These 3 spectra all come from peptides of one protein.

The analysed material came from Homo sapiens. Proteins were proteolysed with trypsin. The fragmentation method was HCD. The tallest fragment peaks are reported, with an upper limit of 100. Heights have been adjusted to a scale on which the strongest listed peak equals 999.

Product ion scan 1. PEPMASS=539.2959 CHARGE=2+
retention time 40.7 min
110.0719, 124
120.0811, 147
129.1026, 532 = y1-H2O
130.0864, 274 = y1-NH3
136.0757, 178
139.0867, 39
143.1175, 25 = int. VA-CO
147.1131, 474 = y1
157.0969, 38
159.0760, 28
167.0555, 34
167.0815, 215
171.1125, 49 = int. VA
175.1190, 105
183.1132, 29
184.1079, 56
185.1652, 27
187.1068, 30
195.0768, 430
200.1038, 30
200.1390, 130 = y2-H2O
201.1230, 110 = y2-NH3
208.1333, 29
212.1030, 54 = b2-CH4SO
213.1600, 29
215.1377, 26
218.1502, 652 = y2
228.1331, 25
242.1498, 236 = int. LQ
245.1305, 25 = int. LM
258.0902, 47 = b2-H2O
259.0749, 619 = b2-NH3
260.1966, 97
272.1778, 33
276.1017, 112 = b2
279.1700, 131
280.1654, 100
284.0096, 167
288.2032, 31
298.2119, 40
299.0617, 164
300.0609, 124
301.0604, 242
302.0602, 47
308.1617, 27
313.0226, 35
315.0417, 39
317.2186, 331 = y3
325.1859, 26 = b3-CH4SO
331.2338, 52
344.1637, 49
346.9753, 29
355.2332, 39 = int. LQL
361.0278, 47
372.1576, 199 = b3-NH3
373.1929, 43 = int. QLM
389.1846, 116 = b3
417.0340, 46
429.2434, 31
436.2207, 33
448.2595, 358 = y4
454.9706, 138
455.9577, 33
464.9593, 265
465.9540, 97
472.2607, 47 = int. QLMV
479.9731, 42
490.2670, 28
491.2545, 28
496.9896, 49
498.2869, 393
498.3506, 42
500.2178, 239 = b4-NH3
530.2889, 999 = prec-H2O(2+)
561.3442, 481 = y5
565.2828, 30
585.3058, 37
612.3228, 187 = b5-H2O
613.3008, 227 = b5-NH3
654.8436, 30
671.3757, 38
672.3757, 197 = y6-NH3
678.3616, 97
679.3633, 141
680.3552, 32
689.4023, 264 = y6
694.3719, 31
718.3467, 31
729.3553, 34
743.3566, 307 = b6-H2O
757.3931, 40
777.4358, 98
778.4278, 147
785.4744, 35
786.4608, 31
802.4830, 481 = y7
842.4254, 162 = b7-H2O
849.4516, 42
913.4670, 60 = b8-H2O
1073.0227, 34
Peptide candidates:
  QM(ox)LQLMVAK (secure)

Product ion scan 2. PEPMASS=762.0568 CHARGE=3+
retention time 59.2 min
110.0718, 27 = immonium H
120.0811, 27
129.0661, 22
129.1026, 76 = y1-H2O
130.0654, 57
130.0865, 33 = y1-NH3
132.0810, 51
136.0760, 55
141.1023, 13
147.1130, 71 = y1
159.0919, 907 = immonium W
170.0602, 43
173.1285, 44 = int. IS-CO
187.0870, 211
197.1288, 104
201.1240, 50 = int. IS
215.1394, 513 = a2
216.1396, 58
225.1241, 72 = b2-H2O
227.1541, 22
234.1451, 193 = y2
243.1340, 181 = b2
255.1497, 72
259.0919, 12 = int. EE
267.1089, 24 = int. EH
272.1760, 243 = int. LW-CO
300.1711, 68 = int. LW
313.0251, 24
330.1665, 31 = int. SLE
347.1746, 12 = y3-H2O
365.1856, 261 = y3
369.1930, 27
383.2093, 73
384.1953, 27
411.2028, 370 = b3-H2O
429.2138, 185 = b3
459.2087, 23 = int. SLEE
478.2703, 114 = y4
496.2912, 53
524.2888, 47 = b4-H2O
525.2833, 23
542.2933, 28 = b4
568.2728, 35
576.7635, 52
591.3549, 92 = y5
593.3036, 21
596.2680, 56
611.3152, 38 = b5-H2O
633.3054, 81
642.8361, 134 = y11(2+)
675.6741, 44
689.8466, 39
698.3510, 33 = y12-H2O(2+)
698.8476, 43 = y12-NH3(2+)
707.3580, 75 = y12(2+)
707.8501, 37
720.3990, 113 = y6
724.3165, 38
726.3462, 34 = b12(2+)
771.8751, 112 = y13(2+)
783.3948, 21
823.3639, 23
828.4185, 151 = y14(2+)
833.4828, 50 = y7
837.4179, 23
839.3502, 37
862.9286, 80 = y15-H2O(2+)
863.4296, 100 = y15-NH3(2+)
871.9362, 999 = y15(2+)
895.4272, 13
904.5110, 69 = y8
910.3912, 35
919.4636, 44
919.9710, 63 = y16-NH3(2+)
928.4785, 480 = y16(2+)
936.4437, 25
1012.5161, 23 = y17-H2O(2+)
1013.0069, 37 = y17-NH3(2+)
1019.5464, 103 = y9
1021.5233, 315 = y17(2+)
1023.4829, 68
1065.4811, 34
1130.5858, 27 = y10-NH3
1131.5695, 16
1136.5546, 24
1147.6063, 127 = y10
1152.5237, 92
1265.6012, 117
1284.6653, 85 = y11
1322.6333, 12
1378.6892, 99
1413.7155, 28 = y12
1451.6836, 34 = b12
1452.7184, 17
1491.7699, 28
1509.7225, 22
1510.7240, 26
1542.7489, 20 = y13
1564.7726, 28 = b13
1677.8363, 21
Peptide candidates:
  ELWISLEEHQDALELIMSK (secure)

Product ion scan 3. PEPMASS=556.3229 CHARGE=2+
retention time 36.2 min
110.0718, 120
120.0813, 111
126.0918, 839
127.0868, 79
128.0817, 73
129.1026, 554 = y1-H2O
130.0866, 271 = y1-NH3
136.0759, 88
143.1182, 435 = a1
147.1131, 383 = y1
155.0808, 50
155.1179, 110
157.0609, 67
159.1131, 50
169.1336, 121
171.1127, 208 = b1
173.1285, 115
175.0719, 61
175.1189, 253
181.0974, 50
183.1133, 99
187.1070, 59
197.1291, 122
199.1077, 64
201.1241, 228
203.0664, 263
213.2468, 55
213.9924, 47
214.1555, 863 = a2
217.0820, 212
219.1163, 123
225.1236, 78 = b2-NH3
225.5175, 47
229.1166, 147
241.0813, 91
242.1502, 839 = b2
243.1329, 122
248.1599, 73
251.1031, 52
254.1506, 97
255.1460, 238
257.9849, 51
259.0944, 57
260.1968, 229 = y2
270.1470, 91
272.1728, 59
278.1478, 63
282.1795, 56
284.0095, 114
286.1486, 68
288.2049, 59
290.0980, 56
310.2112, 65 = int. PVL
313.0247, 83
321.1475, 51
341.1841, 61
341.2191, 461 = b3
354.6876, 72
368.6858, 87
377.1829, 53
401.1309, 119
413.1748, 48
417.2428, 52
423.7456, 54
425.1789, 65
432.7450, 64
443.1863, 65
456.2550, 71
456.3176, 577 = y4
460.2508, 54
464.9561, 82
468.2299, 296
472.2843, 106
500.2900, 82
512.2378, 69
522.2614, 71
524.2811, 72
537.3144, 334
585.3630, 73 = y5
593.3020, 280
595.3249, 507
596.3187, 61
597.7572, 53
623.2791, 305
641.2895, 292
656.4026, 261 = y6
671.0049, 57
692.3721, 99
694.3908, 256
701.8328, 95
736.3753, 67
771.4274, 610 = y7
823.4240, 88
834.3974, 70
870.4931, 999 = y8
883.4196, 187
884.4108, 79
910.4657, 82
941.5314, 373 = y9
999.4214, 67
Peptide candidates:
  (ac)-KAVDAEPVLK (secure)

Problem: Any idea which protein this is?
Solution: Suppressor of IKBKE 1 (SIKE1, Q9BRV8).

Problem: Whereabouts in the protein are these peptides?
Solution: ELWISLEEHQDALELIMSK (89-107), QMLQLMVAK (111-119), KAVDAEPVLK (120-129).

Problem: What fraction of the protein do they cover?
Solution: 38 of 207 residues, which is 18%.